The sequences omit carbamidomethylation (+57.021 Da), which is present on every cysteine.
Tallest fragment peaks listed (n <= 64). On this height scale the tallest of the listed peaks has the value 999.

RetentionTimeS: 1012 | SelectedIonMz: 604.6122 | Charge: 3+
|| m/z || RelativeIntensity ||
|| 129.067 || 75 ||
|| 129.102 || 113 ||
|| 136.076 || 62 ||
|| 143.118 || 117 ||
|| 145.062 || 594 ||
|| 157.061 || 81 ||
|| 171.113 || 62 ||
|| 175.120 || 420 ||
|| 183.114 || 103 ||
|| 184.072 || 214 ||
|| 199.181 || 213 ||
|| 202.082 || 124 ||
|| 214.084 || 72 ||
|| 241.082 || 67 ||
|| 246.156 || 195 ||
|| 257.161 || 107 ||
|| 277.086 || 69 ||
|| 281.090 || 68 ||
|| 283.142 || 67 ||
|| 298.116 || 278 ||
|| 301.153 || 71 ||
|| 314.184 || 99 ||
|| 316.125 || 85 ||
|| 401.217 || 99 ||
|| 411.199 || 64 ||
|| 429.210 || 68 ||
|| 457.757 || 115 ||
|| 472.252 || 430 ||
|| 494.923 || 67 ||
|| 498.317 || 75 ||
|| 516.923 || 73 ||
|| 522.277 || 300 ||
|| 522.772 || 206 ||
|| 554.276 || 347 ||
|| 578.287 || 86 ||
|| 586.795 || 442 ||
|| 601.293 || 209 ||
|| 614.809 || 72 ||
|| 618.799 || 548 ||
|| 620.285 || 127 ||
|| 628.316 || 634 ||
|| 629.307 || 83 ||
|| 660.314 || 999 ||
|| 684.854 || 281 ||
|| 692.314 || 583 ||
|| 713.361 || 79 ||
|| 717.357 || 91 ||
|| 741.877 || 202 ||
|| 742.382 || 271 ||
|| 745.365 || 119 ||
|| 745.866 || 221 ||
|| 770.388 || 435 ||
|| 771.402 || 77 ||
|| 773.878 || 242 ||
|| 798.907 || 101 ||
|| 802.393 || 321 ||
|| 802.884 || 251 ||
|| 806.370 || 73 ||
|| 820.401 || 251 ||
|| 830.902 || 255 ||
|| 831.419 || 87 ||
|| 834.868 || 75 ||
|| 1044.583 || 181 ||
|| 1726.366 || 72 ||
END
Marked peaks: 660.314 = y11-CH4SO 2+; 145.062 = b2; 692.314 = y11 2+; 618.799 = y10 2+; 586.795 = y10-CH4SO 2+; 175.120 = y1; 554.276 = y9 2+; 522.277 = y9-CH4SO 2+; 298.116 = b5-H2O; 184.072 = b3-H2O; 202.082 = b3; 401.217 = a6; 316.125 = b5; 498.317 = y4-NH3; 429.210 = b6; 411.199 = b6-H2O
Proposed peptides:
1. SGGGGLM[Oxidation]EEM[Oxidation]NAMLARR | 0.60
2. SGGGGLM[Oxidation]EEMNAM[Oxidation]LARR | 0.30
Source protein: Vasodilator-stimulated phosphoprotein (VASP, P50552); Position in protein: 258-274

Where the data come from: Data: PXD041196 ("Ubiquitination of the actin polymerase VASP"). Derived from Homo sapiens. The sample: strain: HEK293; material: immunoprecipitated Myc-VASP gel band; genotype: overexpression of Myc-tagged human VASP; treatment: MG-132; dose: 10 µM; time: 1 h; extract: Myc immunoprecipitation. enzyme=trypsin. Acquisition details: instrument Q Exactive HF, fragmentation HCD.